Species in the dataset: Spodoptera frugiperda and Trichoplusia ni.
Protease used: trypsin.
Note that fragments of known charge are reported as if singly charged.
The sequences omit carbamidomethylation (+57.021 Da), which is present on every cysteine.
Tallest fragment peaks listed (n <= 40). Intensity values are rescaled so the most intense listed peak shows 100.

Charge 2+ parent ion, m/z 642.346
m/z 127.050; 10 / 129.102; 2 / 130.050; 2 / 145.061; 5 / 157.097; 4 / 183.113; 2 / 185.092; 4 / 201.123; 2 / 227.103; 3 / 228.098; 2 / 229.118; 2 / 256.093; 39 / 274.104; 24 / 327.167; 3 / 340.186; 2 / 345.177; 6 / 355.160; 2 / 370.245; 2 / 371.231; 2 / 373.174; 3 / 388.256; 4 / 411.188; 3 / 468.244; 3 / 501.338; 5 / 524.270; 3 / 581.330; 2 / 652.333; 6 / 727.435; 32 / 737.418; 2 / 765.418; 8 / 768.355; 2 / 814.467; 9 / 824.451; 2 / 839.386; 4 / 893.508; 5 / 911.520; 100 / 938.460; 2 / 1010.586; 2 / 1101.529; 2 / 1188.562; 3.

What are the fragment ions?
388.256 y3+ +QLK, 501.338 y4+ +I, 727.435 y6+ +PE, 814.467 y7+ +S, 911.520 y8+ +P, 1010.586 y9+ +V, 145.061 b2+ +GS, 274.104 b3+ +E, 373.174 b4+ +V, 129.102 y1-H2O+, 370.245 y3-H2O+, 371.231 y3-NH3+, 893.508 y8-H2O+, 127.050 b2-H2O+, 256.093 b3-H2O+, 355.160 b4-H2O+, 345.177 a4+, 157.097 int. PS-CO, 185.092 int. PS, 201.123 int. EV-CO, 227.103 int. PE, 229.118 int. EV, 340.186 int. PEI, 411.188 int. PSPE, 468.244 int. PEIQ, 524.270 int. PSPEI, 581.330 int. PEIQL, 652.333 int. PSPEIQ

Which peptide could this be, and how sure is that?
GSEVPSPEIQLK (confidence 99%)

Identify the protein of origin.
Nidogen-1 isoform X1 (LOC113497286, A0A7E5VWB2, Trichoplusia ni), residues 59 to 70.

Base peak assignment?
Peak m/z 911.520 -> y8+: the last 8 residues (PSPEIQLK), charge 1+.

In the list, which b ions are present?
b2, b3 and b4.

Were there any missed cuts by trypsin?
No, none.